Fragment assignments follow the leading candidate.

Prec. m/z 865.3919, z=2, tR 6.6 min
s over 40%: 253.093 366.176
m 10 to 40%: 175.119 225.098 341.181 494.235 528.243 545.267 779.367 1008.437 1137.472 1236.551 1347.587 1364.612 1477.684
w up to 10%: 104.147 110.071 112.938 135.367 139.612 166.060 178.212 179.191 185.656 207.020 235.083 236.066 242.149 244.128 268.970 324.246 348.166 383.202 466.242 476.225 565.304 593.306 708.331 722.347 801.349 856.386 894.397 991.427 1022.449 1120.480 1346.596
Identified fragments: 175.12 = y1; 545.27 = y5; 708.33 = y6; 779.37 = y7; 894.40 = y8; 1008.44 = y9; 1137.47 = y10; 1236.55 = y11; 1364.61 = y12; 1477.68 = y13; 253.09 = b2; 366.18 = b3; 494.24 = b4; 593.31 = b5; 722.35 = b6; 1022.45 = b9; 528.24 = y5-NH3; 1346.60 = y12-H2O; 1347.59 = y12-NH3; 235.08 = b2-H2O; 348.17 = b3-H2O; 476.23 = b4-H2O; 225.10 = a2; 466.24 = a4; 856.39 = parent-H2O 2+; 242.15 = internal LQ; 110.07 = imm. H
Candidate sequences:
  DHLQVENDAYPGTDR (confidence 0.99)
Modified residues: none
Molecular formula: C72H108N22O28
Bond coverage: 10 of 14
Precursor neutral mass: 1728.769 Da
Order taken from the database: D1-H2, P11-D14

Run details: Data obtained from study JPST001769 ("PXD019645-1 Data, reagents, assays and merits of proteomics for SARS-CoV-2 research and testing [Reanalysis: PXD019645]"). For digestion, trypsin was used. The mass spectrometer was Orbitrap Fusion Lumos.